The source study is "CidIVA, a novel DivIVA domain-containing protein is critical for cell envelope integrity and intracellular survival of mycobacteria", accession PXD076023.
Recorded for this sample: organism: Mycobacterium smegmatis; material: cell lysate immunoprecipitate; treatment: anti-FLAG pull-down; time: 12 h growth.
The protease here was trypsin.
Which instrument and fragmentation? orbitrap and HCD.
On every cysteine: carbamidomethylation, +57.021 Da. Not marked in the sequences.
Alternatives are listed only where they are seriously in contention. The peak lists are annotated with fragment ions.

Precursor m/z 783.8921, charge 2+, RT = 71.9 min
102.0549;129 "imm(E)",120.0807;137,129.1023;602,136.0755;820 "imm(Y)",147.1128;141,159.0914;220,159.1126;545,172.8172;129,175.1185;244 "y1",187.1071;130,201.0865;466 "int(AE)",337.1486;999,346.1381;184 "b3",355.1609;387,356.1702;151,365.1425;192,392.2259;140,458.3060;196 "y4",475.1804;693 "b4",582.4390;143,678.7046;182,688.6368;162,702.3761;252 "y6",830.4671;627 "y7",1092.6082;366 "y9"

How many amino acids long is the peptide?
Residues: 13.

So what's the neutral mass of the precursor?
In daltons, 1565.770, from (m/z − 1.00728) × 2.

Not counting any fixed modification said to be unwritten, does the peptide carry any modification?
Yes, this peptide carries cyclisation to pyroglutamate on the N-terminus.

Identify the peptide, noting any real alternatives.
  [Gln->pyro-Glu]-QYAEYVKEDVAIR (secure)

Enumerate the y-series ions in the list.
y1, y4, y6, y7 and y9.

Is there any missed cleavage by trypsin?
1, located after K7.

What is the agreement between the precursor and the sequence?
The theoretical value, m/z 783.8936, yields a relative error of -1.9 ppm.